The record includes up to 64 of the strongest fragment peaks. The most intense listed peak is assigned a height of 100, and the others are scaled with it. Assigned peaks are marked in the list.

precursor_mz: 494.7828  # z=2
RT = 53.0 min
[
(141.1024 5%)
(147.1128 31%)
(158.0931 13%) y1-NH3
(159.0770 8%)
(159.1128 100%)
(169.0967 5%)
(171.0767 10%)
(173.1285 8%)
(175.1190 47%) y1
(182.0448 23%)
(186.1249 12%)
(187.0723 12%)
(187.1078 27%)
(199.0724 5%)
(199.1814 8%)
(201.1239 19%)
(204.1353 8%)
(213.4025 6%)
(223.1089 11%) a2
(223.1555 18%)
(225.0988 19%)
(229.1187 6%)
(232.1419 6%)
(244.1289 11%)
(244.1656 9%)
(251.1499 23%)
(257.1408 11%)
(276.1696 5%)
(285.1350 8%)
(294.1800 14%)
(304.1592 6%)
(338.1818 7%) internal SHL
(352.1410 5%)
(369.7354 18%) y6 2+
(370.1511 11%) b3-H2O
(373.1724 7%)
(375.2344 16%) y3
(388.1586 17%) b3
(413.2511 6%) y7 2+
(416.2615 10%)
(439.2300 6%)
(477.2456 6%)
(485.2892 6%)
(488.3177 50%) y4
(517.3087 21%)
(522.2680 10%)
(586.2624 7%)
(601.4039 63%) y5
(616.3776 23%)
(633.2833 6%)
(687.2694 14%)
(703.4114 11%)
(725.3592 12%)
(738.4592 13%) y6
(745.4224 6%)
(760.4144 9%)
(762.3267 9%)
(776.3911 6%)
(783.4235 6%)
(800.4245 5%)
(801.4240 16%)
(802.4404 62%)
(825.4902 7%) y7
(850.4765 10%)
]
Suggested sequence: YSHLLTVR, probability 99%
Calculated monoisotopic mass: 987.5502 Da
Mass error: +0.9 ppm
Explained intensity: 29%
Backbone bonds with an ion: 6 of 7
Source protein: N-fatty-acyl-amino acid synthase/hydrolase PM20D1 (Pm20d1, A6IC31)
Location: 104-111
Precursor neutral mass: 987.551 Da
Residues the ladder does not order: T6-V7

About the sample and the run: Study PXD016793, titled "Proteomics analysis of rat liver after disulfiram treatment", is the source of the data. Sampled organism(s): Rattus norvegicus. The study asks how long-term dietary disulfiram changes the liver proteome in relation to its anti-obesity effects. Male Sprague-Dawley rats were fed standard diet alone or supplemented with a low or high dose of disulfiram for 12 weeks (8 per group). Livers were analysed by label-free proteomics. The sample: strain: Sprague-Dawley; material: liver; treatment: disulfiram; dose: 100 mg/kg body weight; medium: standard diet; time: 12 weeks. Enzyme used for proteolysis: trypsin. Fragmentation by HCD; spectra measured on Q Exactive.